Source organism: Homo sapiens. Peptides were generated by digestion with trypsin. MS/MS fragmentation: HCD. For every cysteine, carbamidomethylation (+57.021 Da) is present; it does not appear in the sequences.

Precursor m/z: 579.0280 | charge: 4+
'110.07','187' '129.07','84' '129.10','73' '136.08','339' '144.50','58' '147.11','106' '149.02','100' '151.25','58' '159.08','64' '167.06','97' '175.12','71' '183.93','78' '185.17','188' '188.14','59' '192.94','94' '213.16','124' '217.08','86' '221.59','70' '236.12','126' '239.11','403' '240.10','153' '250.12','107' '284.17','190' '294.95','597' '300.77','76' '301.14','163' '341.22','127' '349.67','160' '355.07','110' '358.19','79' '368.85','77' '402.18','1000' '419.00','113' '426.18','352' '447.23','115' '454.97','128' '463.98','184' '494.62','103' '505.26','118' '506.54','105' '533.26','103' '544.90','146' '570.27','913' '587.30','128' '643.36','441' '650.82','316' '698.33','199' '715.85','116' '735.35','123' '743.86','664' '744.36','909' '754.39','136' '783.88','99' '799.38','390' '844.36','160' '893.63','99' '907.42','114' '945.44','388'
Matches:
1) THYPAQQGEYQTHQPVYHK via the M+1 peak | 0.90
Modifications: none | Elemental formula: C104H146N30O31 | Calculated mass: 2311.0770 Da | Cleavages seen: 12 of 18 | Source protein: BAG family molecular chaperone regulator 3 (BAG3, O95817) | Residues: 231-249 | Protein's organism: Homo sapiens | Observed mass: 2312.083 Da (M+1 peak) | Order not shown by the fragments: T1-H2, G8-E9, Y10-Q11, T12-Q14, P15-V16
Interpreted peaks: 110.07 (immonium H), 129.10 (y1-H2O+), 136.08 (immonium Y), 147.11 (y1+), 239.11 (b2+), 250.12 (b4++), 284.17 (y2+), 349.67 (b6++), 402.18 (b3+), 447.23 (y3+), 505.26 (y8++), 570.27 (b5+), 643.36 (y5+), 650.82 (y10++), 698.33 (b6+), 735.35 (y12-NH3++), 743.86 (y12++), 744.36 (y12++ isotope), 754.39 (y6-NH3+), 799.38 (y13-NH3++), 907.42 (y15++)